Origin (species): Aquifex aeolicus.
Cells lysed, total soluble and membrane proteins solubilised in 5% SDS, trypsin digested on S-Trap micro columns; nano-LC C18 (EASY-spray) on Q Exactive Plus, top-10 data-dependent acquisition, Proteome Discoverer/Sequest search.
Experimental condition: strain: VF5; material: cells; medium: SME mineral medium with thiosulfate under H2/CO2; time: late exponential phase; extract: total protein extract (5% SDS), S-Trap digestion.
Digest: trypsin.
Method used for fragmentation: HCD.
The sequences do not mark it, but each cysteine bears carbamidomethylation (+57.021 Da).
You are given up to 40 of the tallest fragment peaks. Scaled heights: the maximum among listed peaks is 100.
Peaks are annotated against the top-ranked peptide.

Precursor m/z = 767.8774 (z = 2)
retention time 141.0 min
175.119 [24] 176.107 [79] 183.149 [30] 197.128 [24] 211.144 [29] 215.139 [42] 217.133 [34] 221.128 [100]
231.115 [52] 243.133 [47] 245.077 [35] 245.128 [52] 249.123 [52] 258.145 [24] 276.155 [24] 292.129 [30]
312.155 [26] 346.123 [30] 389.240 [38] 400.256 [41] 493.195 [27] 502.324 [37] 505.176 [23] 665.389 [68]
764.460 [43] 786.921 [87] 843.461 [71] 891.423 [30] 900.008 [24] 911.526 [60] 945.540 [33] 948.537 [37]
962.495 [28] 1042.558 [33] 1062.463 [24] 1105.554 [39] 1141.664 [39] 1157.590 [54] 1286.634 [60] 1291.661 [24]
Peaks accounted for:
m/z 276.16: y_2 +EK
m/z 389.24: y_3 +L
m/z 502.32: y_4 +L
m/z 665.39: y_5 +Y
m/z 764.46: y_6 +V
m/z 911.53: y_7 +F
m/z 1042.56: y_8 +M
m/z 1157.59: y_9 +D
m/z 1286.63: y_10 +E
m/z 249.12: b_2 +FT
m/z 493.20: b_4 +ED
m/z 258.15: y_2-H2O
m/z 231.12: b_2-H2O
m/z 221.13: a_2
m/z 215.14: internal LE-CO
m/z 243.13: internal LE
m/z 245.08: internal ED
m/z 346.12: internal TED
Match: FTEDMFVYLLEK
Posterior probability: 0.99
Close rivals: none close
Molecular formula: C73H107N13O21S; Calculated monoisotopic mass: 1533.7425 Da; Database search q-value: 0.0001; Protein: Lysine--tRNA ligase (lysS, O67258); Taxon: Aquifex aeolicus; Precursor neutral mass: 1533.740 Da; Order not shown by the fragments: F1-T2, E11-K12